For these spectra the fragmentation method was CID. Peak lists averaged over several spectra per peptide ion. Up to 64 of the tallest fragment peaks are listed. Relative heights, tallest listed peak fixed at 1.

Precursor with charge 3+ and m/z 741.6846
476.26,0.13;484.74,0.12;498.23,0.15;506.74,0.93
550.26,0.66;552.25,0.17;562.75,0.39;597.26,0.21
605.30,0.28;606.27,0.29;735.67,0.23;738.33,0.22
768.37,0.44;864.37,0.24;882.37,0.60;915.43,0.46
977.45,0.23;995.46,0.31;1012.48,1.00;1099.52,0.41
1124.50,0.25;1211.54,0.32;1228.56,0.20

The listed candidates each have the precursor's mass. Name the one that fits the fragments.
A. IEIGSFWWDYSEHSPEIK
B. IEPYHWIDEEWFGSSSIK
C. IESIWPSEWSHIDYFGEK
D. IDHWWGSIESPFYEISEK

D
How many b and y ions does each candidate match? 0 for A, 0 for B, 0 for C and 18 for D.

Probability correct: 99%
Fragment matches:
* 476.26 = y4
* 605.30 = y5
* 768.37 = y6
* 915.43 = y7
* 1012.48 = y8
* 506.74 = y8++
* 1099.52 = y9
* 550.26 = y9++
* 1228.56 = y10
* 552.25 = b4
* 738.33 = b5
* 882.37 = b7
* 995.46 = b8
* 498.23 = b8++
* 1124.50 = b9
* 562.75 = b9++
* 1211.54 = b10
* 606.27 = b10++
* 864.37 = b7-H2O
* 977.45 = b8-H2O
* 597.26 = b10-H2O++
* 735.67 = precursor-H2O+++